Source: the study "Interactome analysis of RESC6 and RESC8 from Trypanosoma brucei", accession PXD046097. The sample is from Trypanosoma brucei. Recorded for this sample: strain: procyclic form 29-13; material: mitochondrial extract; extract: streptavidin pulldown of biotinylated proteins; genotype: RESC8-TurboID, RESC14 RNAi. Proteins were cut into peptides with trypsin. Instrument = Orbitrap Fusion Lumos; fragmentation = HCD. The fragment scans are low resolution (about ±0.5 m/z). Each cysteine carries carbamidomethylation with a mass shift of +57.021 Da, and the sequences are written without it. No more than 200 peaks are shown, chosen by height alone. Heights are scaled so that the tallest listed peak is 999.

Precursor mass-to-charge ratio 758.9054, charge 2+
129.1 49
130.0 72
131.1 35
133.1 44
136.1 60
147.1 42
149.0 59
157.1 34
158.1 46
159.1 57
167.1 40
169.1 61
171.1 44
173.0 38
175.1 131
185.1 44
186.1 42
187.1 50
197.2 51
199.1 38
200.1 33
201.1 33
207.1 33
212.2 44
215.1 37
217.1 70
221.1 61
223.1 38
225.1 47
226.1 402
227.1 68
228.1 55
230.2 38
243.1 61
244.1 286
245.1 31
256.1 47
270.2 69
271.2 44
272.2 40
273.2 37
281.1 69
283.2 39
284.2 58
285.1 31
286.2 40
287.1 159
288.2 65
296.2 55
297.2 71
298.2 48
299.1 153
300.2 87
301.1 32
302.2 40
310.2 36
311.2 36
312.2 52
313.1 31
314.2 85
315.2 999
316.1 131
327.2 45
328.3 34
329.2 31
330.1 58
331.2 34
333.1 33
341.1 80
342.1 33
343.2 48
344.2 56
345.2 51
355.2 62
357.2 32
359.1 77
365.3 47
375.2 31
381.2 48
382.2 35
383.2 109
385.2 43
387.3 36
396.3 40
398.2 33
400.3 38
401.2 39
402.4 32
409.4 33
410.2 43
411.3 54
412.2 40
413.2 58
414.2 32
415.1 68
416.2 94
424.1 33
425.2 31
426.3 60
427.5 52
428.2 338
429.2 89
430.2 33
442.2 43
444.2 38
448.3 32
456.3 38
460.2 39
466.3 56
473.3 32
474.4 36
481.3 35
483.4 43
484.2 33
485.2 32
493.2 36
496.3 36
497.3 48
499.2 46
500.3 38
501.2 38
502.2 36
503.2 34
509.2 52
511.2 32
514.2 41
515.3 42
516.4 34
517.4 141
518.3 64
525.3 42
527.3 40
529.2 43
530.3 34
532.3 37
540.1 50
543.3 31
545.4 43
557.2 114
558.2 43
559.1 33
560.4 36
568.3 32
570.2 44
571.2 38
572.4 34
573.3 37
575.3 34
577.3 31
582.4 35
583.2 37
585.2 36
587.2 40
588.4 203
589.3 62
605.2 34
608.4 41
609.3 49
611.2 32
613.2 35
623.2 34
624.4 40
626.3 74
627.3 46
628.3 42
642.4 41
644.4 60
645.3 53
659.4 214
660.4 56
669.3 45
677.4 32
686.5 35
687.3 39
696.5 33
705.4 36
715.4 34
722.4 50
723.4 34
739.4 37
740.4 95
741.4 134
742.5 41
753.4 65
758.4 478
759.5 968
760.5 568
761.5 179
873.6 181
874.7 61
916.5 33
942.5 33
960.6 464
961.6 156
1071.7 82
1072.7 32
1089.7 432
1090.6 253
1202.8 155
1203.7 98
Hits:
#1 (+42.01)-SNALESITAATQLR (prob. 99%)
PTMs: acetylation on the N-terminus
Molecular formula: C63H109N19O24
Precursor mass error: +4.6 ppm
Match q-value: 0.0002
From protein: DUF4200 domain-containing protein (Tb11.02.2130, Q385W2)
Location: 2-15
Protein's organism: Trypanosoma brucei
Precursor neutral mass: 1515.796 Da
Marked peaks: 130.0 = b1 | 175.1 = y1 | 226.1 = b2-H2O | 244.1 = b2 | 287.1 = a3 | 297.2 = b3-H2O | 315.2 = b3 | 400.3 = a4 | 410.2 = b4-H2O | 416.2 = y3 | 428.2 = b4 | 429.2 = b4 iso1 | 517.4 = y4 | 518.3 = y4 iso1 | 557.2 = b5 | 558.2 = b5 iso1 | 588.4 = y5 | 589.3 = y5 iso1 | 626.3 = b6-H2O | 659.4 = y6 | 660.4 = y6 iso1 | 739.4 = b7-H2O | 740.4 = b7-NH3 | 873.6 = y8 | 874.7 = y8 iso1 | 960.6 = y9 | 961.6 = y9 iso1 | 1071.7 = y10-H2O | 1072.7 = y10-H2O iso1 | 1089.7 = y10 | 1090.6 = y10 iso1 | 1202.8 = y11 | 1203.7 = y11 iso1